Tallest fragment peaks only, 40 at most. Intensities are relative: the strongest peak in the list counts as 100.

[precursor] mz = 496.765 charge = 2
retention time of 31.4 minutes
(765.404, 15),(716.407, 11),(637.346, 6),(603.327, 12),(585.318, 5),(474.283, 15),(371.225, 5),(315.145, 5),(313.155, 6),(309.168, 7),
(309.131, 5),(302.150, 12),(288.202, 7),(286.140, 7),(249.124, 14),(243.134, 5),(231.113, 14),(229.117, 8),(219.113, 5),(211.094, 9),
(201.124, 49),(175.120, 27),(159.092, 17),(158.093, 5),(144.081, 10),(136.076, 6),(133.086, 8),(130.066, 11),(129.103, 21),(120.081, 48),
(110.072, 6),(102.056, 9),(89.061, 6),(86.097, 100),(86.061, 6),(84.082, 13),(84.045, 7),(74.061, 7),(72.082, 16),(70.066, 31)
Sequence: EFLEWIR (prob. 0.99)
Modifications: none; Calculated monoisotopic mass: 991.5127 Da; Matched intensity: 49%; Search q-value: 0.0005; Protein match: Putative Molybdate ABC transporter, periplasmic binding protein (NITMOv2_1526, A0A0K2GAG1); Position in protein: 262-268; Precursor neutral mass: 991.515 Da; Residues the ladder does not order: E1-F2
Explained peaks:
m/z 84.045: imm. E-18
m/z 86.097: imm. L/I
m/z 102.056: a1
m/z 120.081: imm. F
m/z 158.093: y1-17
m/z 159.092: imm. W
m/z 175.120: y1
m/z 243.134: int. LE
m/z 249.124: a2
m/z 288.202: y2
m/z 474.283: y3
m/z 585.318: y4-18
m/z 603.327: y4
m/z 716.407: y5

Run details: The sample material stems from Nitrospira moscoviensis. Recorded for this sample: strain: M-1; genome: NZ_CP011801.1; material: cells; medium: NOB mineral salts medium with nitrite; setting: membrane bioreactor, steady state; extract: membrane protein fraction (DDM solubilised). The proteins underwent trypsin digestion. Note that the instrument was Q Exactive.